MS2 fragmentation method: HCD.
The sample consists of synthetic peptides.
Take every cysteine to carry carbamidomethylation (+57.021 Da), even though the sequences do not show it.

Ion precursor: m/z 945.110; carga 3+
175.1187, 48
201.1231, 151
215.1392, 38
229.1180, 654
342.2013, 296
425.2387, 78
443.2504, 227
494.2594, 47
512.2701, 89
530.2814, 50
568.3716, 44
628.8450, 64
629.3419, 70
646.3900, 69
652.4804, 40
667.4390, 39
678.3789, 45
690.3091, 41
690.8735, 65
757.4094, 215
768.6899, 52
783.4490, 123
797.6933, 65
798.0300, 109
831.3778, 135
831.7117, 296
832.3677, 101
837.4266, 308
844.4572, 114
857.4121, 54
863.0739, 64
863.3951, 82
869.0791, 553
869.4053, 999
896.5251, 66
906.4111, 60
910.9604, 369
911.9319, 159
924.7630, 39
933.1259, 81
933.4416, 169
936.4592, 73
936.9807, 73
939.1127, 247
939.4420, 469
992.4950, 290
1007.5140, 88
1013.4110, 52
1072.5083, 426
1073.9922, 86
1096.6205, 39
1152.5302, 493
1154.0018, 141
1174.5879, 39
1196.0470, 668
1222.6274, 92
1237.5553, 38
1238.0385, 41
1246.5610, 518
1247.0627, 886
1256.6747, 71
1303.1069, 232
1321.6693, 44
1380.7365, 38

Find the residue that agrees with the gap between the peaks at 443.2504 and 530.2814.
The spacing comes out at 87.0310. That corresponds to serine (S), residue mass 87.0320.

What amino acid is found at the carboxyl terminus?
R (arginine).

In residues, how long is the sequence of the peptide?
Peptide length = 24 residues.

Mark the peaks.
y21 2+ isotope at 1247.0627, y20 2+ at 1196.0470, b2 at 229.1180, y21 2+ at 1246.5610, y19 2+ at 1152.5302, precursor-NH3 3+ at 939.4420, y18 2+ at 1072.5083, y16 2+ at 910.9604, y15 2+ at 837.4266, b3 at 342.2013, y21 3+ isotope at 831.7117, y17 2+ at 992.4950, precursor-H2O 3+ at 939.1127, y22 2+ at 1303.1069, b4 at 443.2504, y14 2+ at 757.4094, a2 at 201.1231, y21 3+ at 831.3778, y7 at 783.4490, b5-H2O at 512.2701, b4-H2O at 425.2387, y11 at 1256.6747, y11 2+ isotope at 629.3419, y6 at 646.3900, y8 at 896.5251, y11 2+ at 628.8450, b8 at 1013.4110, b5 at 530.2814, y1 at 175.1187, y12 2+ at 678.3789, b21 2+ at 1238.0385, b6 at 690.3091, internal-LT at 215.1392, y21-H2O 2+ at 1237.5553

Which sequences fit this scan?
#1 VELTSCCYFCGTVCSLIHSSLALR (prob. 0.99)